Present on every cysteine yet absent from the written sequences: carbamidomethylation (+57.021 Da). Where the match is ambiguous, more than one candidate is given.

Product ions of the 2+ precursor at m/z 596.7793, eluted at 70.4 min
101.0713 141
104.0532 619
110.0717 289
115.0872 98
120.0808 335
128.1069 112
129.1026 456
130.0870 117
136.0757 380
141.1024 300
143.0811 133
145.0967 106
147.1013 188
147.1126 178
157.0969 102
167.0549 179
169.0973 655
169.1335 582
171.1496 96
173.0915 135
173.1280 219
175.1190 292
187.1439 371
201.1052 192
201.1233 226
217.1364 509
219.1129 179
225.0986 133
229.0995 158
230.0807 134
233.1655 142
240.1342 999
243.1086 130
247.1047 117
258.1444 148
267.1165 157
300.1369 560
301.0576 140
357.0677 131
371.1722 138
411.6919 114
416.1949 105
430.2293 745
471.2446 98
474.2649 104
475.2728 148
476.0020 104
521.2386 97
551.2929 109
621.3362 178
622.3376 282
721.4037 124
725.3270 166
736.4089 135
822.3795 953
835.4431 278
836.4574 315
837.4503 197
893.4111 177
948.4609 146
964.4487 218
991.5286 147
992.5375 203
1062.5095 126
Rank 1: MPAAPGFNMEK
Estimated probability: 99%
Modified residues: none
Calculated mass: 1191.5417 Da
Mass error: +2.0 ppm
Backbone bonds with an ion: 6 of 10
Labelled peaks: 104.0532 is Imm-M; 120.0808 is Imm-F; 129.1026 is y(1)-H2O; 130.0870 is y(1)-NH3; 147.1126 is y(1); 201.1052 is a(2); 229.0995 is b(2); 240.1342 is internal PAA; 258.1444 is y(2)-H2O; 300.1369 is b(3); 371.1722 is b(4); 411.6919 is y(7)^2; 521.2386 is y(4); 725.3270 is y(6); 822.3795 is y(7); 893.4111 is y(8); 964.4487 is y(9)

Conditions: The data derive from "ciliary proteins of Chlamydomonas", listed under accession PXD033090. The origin of the sample is Chlamydomonas reinhardtii. Experimental condition: strain: 21gr (CC-1690, mt+); genotype: wild type; material: cilia. Digest: trypsin. Instrument used: Q Exactive HF. Fragmentation used: HCD.